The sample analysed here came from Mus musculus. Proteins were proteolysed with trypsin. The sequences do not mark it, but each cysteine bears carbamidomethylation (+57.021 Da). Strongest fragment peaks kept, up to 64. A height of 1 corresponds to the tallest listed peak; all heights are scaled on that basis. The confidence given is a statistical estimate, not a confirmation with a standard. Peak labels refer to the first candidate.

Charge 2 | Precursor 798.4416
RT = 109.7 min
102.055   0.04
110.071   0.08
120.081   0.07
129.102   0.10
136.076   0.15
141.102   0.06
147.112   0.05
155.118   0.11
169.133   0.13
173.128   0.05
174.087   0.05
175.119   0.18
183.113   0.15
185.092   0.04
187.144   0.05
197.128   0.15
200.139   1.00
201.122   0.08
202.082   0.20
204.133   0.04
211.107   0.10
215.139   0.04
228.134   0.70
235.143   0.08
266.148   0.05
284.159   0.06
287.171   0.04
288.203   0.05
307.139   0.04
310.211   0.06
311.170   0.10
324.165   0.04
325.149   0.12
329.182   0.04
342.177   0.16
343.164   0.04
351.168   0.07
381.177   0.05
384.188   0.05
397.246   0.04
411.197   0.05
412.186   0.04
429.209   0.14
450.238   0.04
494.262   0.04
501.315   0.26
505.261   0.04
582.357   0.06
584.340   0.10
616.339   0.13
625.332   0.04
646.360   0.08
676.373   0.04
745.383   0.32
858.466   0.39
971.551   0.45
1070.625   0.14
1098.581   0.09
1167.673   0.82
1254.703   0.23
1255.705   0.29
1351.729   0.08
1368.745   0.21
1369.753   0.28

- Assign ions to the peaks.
  175.12 [y1] | 288.20 [y2] | 501.32 [y4] | 616.34 [y5] | 745.38 [y6] | 858.47 [y7] | 971.55 [y8] | 1070.63 [y9] | 1167.67 [y10] | 584.34 [y10^2+] | 1254.70 [y11] | 1368.75 [y12] | 228.13 [b2] | 342.18 [b3] | 429.21 [b4] | 625.33 [b6] | 1351.73 [y12-NH3] | 211.11 [b2-NH3] | 324.17 [b3-H2O] | 325.15 [b3-NH3] | 411.20 [b4-H2O] | 412.19 [b4-NH3] | 200.14 [a2] | 169.13 [PV-CO internal] | 174.09 [NS-CO internal] | 185.09 [SP internal] | 197.13 [PV internal] | 202.08 [NS internal] | 266.15 [SPV-H2O internal] | 284.16 [SPV internal] | 310.21 [PVL internal] | 397.25 [SPVL internal] | 102.06 [immonium E] | 1255.71 [y11 13C] | 1369.75 [y12 13C]

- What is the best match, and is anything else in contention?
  {"NLNSPVLLEDNVLR": "99%"}

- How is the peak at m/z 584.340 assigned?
  Ion: y10^2+. m/z: 584.340. Corresponds to the last 10 residues (PVLLEDNVLR), charge 2+.